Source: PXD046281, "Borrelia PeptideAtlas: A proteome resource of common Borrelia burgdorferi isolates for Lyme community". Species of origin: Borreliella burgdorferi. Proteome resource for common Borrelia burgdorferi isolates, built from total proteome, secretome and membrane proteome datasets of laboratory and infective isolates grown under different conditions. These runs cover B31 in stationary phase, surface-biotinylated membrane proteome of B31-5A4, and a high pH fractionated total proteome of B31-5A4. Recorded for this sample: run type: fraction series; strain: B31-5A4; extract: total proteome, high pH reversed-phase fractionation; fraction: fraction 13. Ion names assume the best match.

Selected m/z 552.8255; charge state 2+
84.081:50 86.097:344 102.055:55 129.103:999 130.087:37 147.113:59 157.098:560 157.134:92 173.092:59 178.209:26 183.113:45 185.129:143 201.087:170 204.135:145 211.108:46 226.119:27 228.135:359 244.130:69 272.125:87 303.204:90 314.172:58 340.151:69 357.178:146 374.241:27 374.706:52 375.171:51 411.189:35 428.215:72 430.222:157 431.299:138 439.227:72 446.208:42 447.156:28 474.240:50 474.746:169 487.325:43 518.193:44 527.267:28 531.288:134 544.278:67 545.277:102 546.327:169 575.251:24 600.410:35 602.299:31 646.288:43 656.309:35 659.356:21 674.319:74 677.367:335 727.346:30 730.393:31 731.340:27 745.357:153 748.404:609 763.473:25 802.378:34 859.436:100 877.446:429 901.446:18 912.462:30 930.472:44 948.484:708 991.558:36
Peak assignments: none made
Peptide: unassigned